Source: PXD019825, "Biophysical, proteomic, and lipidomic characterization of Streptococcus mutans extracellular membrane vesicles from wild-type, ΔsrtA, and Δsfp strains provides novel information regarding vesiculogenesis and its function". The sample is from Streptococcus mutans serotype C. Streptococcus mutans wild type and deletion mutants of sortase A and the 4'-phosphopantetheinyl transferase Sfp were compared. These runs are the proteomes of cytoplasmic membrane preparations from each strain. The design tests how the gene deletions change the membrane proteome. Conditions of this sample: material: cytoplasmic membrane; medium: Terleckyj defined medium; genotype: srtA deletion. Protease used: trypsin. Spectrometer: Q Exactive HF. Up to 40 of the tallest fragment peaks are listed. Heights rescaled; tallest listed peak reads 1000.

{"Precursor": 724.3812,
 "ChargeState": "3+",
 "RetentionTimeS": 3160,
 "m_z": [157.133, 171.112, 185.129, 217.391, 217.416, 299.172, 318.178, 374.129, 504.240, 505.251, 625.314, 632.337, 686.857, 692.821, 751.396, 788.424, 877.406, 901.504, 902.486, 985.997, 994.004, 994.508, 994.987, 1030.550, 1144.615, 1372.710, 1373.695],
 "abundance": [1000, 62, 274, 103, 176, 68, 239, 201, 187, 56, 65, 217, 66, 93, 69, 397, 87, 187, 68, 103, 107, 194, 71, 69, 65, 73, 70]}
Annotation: y3 +GNK (318.178), y5 +AD (504.240), y6 +K (632.337), y8 +GV (788.424), y9 +L (901.504), y10 +E (1030.550), y13 +DLN (1372.710), y13++ (686.857), y19++ (994.004), b2 +AI (185.129), b3 +N (299.172), a2 (157.133), internal LG (171.112), internal NSGD (374.129), y19++ isotope (994.508)
ID: AINSGDIKDLNELGVKADGNK
Certainty: confident, 99%
Formula: C91H155N27O34
Monoisotopic mass: 2170.1230 Da
Share of listed intensity explained: 76%
Protein match: Peptide ABC transporter substrate-binding protein (IGS65_006550, A0AAX1K1D8)
Organism: Streptococcus mutans
Stretches of unproven order: A1-I2, S4-K8, D9-N11, G14-V15, A17-D18, G19-K21